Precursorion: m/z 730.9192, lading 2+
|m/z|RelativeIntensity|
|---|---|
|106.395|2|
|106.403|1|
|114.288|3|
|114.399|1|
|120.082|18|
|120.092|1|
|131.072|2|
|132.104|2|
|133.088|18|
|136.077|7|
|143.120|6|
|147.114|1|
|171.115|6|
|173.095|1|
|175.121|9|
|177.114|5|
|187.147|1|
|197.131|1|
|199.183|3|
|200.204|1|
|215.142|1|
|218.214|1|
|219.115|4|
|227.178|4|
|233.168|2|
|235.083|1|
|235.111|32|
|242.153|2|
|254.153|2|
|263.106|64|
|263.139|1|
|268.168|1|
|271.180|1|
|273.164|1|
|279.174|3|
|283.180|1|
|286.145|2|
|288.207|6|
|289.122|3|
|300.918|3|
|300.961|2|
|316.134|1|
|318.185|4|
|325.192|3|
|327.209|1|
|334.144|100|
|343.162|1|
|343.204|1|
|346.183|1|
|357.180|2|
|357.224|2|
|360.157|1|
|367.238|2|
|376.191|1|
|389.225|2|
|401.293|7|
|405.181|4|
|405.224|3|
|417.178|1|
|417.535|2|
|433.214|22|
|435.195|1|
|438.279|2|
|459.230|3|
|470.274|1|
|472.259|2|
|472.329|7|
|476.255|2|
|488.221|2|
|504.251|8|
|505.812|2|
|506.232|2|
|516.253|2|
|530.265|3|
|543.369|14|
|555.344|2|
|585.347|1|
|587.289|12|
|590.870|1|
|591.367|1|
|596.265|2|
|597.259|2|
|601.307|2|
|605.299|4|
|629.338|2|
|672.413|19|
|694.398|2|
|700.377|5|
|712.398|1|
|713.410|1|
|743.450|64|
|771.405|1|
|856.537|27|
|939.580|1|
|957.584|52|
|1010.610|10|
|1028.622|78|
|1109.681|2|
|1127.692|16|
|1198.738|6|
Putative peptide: DFAVATIAEAAILR [99%]
Calculated monoisotopic mass: 1459.8035 Da
Error: +13.9 ppm
Matched intensity: 83%
Bonds covered: 12 of 13
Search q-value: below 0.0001
Annotated peaks:
immonium F 120.082
internal AV-CO 143.120
internal AV 171.115
internal AT 173.095
y1 175.121
internal TI-CO 187.147
internal TI-H2O 197.131
internal IL-CO 199.183
internal TI 215.142
internal FA 219.115
internal IL 227.178
a2 235.111
internal AVA 242.153
b2 263.106
y2-NH3 271.180
y2 288.207
b3-H2O 316.134
internal FAV 318.185
b3 334.144
internal AVAT 343.204
internal FAVA 389.225
y3 401.293
b4 433.214
y4 472.329
a5 476.255
b5 504.251
y10-H2O++ 505.812
y5 543.369
y11-H2O++ 555.344
b6-H2O 587.289
b6 605.299
y6 672.413
b7-H2O 700.377
y7 743.450
y8 856.537
y9-H2O 939.580
y9 957.584
y10-H2O 1010.610
y10 1028.622
y11-H2O 1109.681
y11 1127.692
y12 1198.738

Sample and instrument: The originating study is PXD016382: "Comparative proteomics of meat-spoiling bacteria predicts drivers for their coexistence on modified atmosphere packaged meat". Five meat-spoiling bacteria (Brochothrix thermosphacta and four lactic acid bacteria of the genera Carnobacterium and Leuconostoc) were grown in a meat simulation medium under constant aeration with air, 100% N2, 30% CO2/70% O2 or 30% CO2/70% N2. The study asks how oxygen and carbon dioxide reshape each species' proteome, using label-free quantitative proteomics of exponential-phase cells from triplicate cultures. Conditions of this sample: material: bacterial cells; medium: meat simulation medium; time: exponential growth phase. The digestion used trypsin. Precursors were fragmented using HCD; instrument: Q Exactive HF-X.